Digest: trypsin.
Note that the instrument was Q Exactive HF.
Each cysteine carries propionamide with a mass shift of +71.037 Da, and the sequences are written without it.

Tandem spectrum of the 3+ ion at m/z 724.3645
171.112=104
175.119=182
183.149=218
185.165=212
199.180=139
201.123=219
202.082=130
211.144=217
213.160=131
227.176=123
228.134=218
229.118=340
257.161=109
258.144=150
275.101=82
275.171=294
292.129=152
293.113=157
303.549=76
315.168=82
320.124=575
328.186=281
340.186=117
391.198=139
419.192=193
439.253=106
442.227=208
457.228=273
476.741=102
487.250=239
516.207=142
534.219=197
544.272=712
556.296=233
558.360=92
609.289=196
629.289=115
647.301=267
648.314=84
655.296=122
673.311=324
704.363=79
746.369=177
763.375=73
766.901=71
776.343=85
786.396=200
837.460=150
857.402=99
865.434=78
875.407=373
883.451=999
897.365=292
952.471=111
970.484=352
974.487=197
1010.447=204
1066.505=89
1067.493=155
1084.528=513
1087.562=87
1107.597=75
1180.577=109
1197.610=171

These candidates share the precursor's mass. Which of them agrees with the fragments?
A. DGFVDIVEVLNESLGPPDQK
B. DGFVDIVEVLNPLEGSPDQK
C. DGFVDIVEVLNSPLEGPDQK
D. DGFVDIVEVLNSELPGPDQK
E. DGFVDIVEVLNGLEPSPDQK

Best fit: C

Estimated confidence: very high
Ions assigned: 883.451 y8+ | 544.272 y5+ | 320.124 b3+ | 1084.528 y10+ | 875.407 b8+ | 970.484 y9+ | 229.118 int(DI) | 673.311 y6+ | 275.171 y2+ | 328.186 int(VDI) | 457.228 int(DIVE) | 647.301 b6+ | 487.250 y4+ | 201.123 int(DI-CO) | 183.149 int(PL-CO) | 228.134 int(LN) | 211.144 int(PL) | 185.165 int(IV-CO) | 442.227 y8++ | 786.396 y7+ | 974.487 b9+ | 534.219 b5+ | 609.289 int(PLEGPD) | 419.192 b4+ | 746.369 b7+ | 1197.610 y11+ | 1067.493 y10-NH3+ | 292.129 a3+ | 258.144 y2-NH3+ | 516.207 b5-H2O+ | 391.198 a4+ | 213.160 int(IV) | 202.082 int(NS) | 655.296 y6-H2O+ | 340.186 int(PLE) | 629.289 b6-H2O+ | 952.471 y9-H2O+ | 257.161 y2-H2O+ | 1180.577 y11-NH3+ | 476.741 y9-H2O++ | 857.402 b8-H2O+ | 1066.505 y10-H2O+ | 1087.562 b10+ | 315.168 int(LNS) | 704.363 y13-H2O++ | 865.434 y8-H2O+